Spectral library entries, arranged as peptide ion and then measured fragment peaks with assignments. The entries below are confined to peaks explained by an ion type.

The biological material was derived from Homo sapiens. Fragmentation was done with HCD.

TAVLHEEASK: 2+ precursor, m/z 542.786
- 110.072 = 91 = imm(H)
- 129.102 = 170 = y1-H2O
- 130.086 = 92 = y1-NH3
- 143.118 = 14 = internal AV-CO
- 145.097 = 515 = a2
- 147.113 = 148 = y1
- 171.112 = 25 = internal AV
- 173.092 = 974 = b2
- 185.165 = 90 = internal VL-CO
- 213.160 = 13 = internal VL
- 216.134 = 67 = y2-H2O
- 223.155 = 11 = internal LH-CO
- 234.145 = 127 = y2
- 249.098 = 12 = internal HE-H2O
- 251.150 = 64 = internal LH
- 254.151 = 20 = b3-H2O
- 267.108 = 57 = internal HE
- 272.160 = 638 = b3
- 305.182 = 135 = y3
- 341.660 = 14 = y6-H2O++
- 350.219 = 48 = internal VLH
- 350.667 = 322 = y6++
- 378.139 = 53 = internal HEE-H2O
- 380.191 = 45 = internal LHE
- 385.245 = 23 = b4
- 396.150 = 71 = internal HEE
- 407.209 = 347 = y7++
- 416.213 = 20 = y4-H2O
- 434.224 = 153 = y4
- 447.736 = 15 = y8-H2O++
- 456.742 = 628 = y8++
- 467.190 = 99 = internal HEEA
- 479.261 = 20 = internal VLHE
- 492.262 = 191 = y9++
- 494.307 = 59 = a5
- 504.294 = 21 = b5-H2O
- 509.236 = 64 = internal LHEE
- 522.304 = 106 = b5
- 533.783 = 116 = prec-H2O++
- 545.255 = 80 = y5-H2O
- 563.267 = 368 = y5
- 651.347 = 83 = b6
- 682.316 = 116 = y6-H2O
- 700.326 = 1000 = y6
- 780.389 = 93 = b7
- 795.401 = 46 = y7-H2O
- 813.410 = 897 = y7
- 851.425 = 90 = b8
- 894.461 = 25 = y8-H2O
- 912.479 = 431 = y8
- 920.450 = 56 = b9-H2O
- 938.464 = 67 = b9
- 983.517 = 43 = y9
Certainty: 99%

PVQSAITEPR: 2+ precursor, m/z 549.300
- 169.134 = 806 = a2
- 175.120 = 38 = y1
- 197.129 = 326 = b2
- 216.099 = 30 = internal QS
- 228.134 = 38 = internal VQ
- 255.146 = 108 = y2-NH3
- 272.173 = 569 = y2
- 287.135 = 31 = internal QSA
- 297.193 = 27 = a3
- 307.178 = 26 = b3-H2O
- 325.188 = 313 = b3
- 442.236 = 146 = y8-H2O++
- 483.255 = 31 = b5
- 502.266 = 253 = y4
- 615.349 = 263 = y5
- 686.390 = 238 = y6
- 773.417 = 802 = y7
- 883.464 = 37 = y8-H2O
- 884.451 = 204 = y8-NH3
- 901.477 = 1000 = y8
- 1000.543 = 209 = y9
Certainty: 90%

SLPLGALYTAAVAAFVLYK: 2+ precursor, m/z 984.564
- 120.081 = 265 = imm(F)
- 129.102 = 69 = y1-H2O
- 136.076 = 95 = imm(Y)
- 147.113 = 91 = y1
- 173.127 = 202 = a2
- 183.149 = 535 = internal LP-CO
- 201.123 = 93 = b2
- 211.144 = 474 = internal LP
- 242.149 = 63 = internal LGA
- 268.166 = 492 = internal PLG
- 280.166 = 67 = b3-H2O
- 292.165 = 60 = y2-H2O
- 298.175 = 379 = b3
- 310.175 = 353 = y2
- 339.202 = 1000 = internal PLGA
- 423.258 = 409 = y3
- 450.269 = 294 = b5-H2O
- 452.289 = 583 = internal PLGAL
- 511.323 = 116 = a6
- 521.311 = 552 = b6-H2O
- 539.321 = 376 = b6
- 615.349 = 384 = internal PLGALY
- 634.385 = 77 = b7-H2O
- 652.406 = 81 = b7
- 669.394 = 225 = y5
- 740.432 = 243 = y6
- 811.471 = 456 = y7
- 875.997 = 189 = y17-NH3++
- 884.504 = 575 = y17++
- 885.006 = 720 = y17++ M+1
- 910.533 = 344 = y8
- 981.576 = 537 = y9
- 1052.615 = 503 = y10
- 1153.654 = 899 = y11
- 1316.724 = 968 = y12
- 1429.819 = 406 = y13
- 1557.864 = 437 = y15
Certainty: 99%

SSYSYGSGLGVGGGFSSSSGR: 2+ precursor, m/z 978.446
- 120.081 = 61 = imm(F)
- 136.076 = 330 = imm(Y)
- 175.072 = 22 = b2
- 175.119 = 74 = y1
- 223.108 = 45 = internal SY-CO
- 228.134 = 47 = internal GLG
- 232.141 = 24 = y2
- 233.092 = 23 = internal SY-H2O
- 251.104 = 65 = internal SY
- 319.173 = 52 = y3
- 320.125 = 139 = b3-H2O
- 338.135 = 55 = b3
- 389.182 = 22 = y4-NH3
- 406.204 = 65 = y4
- 407.156 = 169 = b4-H2O
- 425.167 = 68 = b4
- 493.238 = 72 = y5
- 580.269 = 127 = y6
- 627.242 = 39 = b6-H2O
- 727.337 = 43 = y7
- 771.294 = 23 = b8-H2O
- 784.361 = 97 = y8
- 841.380 = 204 = y9
- 884.378 = 44 = b9-H2O
- 898.401 = 1000 = y10
- 941.399 = 22 = b10-H2O
- 997.469 = 238 = y11
- 1054.491 = 935 = y12
- 1167.579 = 161 = y13
- 1224.598 = 389 = y14
- 1311.629 = 230 = y15
- 1350.641 = 66 = y16-H2O
- 1368.652 = 613 = y16
- 1531.720 = 143 = y17
- 1618.742 = 62 = y18
Certainty: 99%